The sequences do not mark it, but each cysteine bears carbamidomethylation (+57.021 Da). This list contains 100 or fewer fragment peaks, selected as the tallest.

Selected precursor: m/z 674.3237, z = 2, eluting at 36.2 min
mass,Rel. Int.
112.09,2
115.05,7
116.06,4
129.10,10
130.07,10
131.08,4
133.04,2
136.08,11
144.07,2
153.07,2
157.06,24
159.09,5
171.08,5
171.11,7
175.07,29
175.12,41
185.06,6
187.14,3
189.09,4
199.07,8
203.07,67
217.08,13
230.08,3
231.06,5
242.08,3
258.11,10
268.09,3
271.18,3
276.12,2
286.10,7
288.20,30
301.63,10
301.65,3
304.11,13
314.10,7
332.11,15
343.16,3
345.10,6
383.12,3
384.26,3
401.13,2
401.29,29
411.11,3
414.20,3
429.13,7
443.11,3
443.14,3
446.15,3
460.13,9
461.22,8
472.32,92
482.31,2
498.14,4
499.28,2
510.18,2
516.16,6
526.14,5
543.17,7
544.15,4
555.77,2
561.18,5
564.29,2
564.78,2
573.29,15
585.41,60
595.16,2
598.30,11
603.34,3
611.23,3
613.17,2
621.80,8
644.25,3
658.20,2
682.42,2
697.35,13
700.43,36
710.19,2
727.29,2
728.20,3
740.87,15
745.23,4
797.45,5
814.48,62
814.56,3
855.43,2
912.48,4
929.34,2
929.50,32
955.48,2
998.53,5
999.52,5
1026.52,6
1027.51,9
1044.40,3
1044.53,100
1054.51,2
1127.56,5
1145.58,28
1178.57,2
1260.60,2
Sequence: SDTN[Deamidated]DNDIALLR (confident)
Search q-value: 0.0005; Order not shown by the fragments: none
Peak identities: 112.09 (R-NH3 immonium) | 175.07 (a2) | 175.12 (y1) | 185.06 (b2-H2O) | 189.09 (int. DT-CO) | 199.07 (int. DT-H2O) | 203.07 (b2) | 217.08 (int. DT) | 230.08 (int. DN) | 231.06 (int. N[Deamidated]D) | 271.18 (y2-NH3) | 276.12 (a3) | 286.10 (b3-H2O) | 288.20 (y2) | 304.11 (b3) | 314.10 (int. DTN[Deamidated]-H2O) | 332.11 (int. DTN[Deamidated]) | 343.16 (int. NDI) | 345.10 (int. N[Deamidated]DN) | 384.26 (y3-NH3) | 401.13 (b4-H2O) | 401.29 (y3) | 414.20 (int. NDIA) | 446.15 (int. TN[Deamidated]DN) | 460.13 (int. N[Deamidated]DND) | 472.32 (y4) | 516.16 (b5-H2O) | 564.29 (y10-H2O 2+) | 564.78 (y10-NH3 2+) | 573.29 (y10 2+) | 585.41 (y5) | 621.80 (y11-H2O 2+) | 682.42 (y6-H2O) | 700.43 (y6) | 745.23 (b7-H2O) | 797.45 (y7-NH3) | 814.48 (y7) | 912.48 (y8-NH3) | 929.34 (b9-H2O) | 929.50 (y8) | 1026.52 (y9-H2O) | 1027.51 (y9-NH3) | 1044.53 (y9) | 1127.56 (y10-H2O) | 1145.58 (y10) | 1260.60 (y11)

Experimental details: This sample is of Xenopus laevis origin. Experimental condition: material: calvaria bone (frontoparietal); time: stage NF60 (metamorphic tadpole). Proteolysis: trypsin. The peptide ions were fragmented by HCD; the mass spectrometer was Q Exactive HF-X.